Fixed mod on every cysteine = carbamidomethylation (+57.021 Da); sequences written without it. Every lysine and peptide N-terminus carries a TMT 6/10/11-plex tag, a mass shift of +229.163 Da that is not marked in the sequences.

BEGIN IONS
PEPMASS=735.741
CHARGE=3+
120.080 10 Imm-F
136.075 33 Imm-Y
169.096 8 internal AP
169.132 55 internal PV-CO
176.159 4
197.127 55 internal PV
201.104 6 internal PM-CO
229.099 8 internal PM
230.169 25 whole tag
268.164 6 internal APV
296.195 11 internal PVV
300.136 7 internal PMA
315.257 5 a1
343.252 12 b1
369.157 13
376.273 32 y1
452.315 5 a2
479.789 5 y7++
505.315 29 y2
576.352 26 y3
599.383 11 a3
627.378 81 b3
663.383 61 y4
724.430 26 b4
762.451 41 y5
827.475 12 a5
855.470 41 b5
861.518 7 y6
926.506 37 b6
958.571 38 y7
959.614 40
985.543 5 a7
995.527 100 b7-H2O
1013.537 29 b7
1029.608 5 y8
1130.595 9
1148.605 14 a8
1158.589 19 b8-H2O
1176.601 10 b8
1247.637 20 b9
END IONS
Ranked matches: {"IHFPMASYAPVVSAEK": "99%"}
Modifications: only the fixed ones
Explained intensity: 93%
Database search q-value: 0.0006

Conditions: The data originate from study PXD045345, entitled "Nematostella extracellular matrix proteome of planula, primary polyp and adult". organism=Nematostella vectensis. The sample: material: decellularized mesoglea (extracellular matrix). Protease: trypsin. Data acquired on Q Exactive.